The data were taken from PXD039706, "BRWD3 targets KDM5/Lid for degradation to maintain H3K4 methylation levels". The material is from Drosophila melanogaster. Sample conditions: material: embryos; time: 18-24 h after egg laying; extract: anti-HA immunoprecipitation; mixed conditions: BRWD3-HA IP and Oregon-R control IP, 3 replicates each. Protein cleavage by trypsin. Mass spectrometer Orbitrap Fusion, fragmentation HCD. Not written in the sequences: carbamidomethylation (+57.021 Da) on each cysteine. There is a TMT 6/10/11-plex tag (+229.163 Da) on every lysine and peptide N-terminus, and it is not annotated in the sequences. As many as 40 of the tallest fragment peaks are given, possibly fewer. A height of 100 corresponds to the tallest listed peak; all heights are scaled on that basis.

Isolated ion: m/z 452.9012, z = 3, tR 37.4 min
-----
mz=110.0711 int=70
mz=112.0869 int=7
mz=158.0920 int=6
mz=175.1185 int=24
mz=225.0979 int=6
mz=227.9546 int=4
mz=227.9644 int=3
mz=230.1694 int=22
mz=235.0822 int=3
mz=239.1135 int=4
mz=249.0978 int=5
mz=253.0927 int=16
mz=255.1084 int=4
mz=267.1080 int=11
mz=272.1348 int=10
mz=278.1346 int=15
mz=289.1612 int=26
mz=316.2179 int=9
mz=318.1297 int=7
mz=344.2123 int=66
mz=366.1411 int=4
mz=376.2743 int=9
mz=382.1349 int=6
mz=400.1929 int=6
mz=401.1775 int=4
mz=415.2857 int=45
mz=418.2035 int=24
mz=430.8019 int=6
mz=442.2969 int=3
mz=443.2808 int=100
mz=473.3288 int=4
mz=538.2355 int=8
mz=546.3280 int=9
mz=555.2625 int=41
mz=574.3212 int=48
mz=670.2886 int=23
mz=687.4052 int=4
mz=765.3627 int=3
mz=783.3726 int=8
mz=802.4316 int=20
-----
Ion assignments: {"175.1185": "y1 +R", "289.1612": "y2 +N", "418.2035": "y3 +E", "555.2625": "y4 +H", "278.1346": "y4++", "670.2886": "y5 +D", "783.3726": "y6 +I", "344.2123": "b1 +N", "443.2808": "b2 +V", "574.3212": "b3 +M", "687.4052": "b4 +I", "802.4316": "b5 +D", "158.0920": "y1-NH3", "272.1348": "y2-NH3", "400.1929": "y3-H2O", "401.1775": "y3-NH3", "538.2355": "y4-NH3", "765.3627": "y6-H2O", "316.2179": "a1", "415.2857": "a2", "546.3280": "a3", "225.0979": "int DH-CO", "239.1135": "int HE-CO", "249.0978": "int HE-H2O", "253.0927": "int DH", "267.1080": "int HE", "382.1349": "int DHE", "110.0711": "imm H", "112.0869": "imm R-NH3", "230.1694": "tag ion"}
Ranked matches:
  NVMIDHENR (99%)
Elemental formula: C53[13C]4H94N17[15N]O18S
Precursor mass error: -0.1 ppm
Bonds covered: 8 of 8
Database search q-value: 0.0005
Source protein: Casein kinase II subunit alpha (CkIIalpha, P08181)
Position in protein: 159-167
Taxon: Drosophila melanogaster
Observed mass: 1355.682 Da
Specificity: one end was not made by the enzyme
Stretches of unproven order: none